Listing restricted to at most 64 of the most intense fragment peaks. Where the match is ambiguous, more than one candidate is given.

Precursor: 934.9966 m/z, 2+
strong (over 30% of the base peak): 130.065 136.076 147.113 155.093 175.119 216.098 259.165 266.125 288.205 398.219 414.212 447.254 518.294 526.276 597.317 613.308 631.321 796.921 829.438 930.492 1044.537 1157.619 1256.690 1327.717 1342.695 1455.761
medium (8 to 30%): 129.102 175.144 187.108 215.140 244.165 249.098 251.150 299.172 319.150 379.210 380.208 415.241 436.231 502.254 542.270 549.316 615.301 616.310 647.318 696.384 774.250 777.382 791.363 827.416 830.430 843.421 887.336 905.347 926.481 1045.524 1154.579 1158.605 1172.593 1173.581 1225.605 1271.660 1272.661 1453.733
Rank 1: FLH[Oxidation]QAVLNTPVDTEIR (0.35)
Neutral mass: 1867.979 Da
Peak labels: 175.12: y1, 288.21: y2, 299.17: internal QAV, 414.21: b3, 518.29: y4, 542.27: b4, 613.31: b5, 615.30: y5-H2O, 829.44: y7, 926.48: prec-NH3(2+), 930.49: y8, 1044.54: y9, 1157.62: y10, 1256.69: y11, 1327.72: y12, 1455.76: y13

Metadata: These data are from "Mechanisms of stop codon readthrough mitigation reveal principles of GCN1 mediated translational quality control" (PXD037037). Organisms in this study: Caenorhabditis elegans and Homo sapiens. The digestion used trypsin. Mass spectrometer: Q Exactive HF. Fragmentation method: HCD.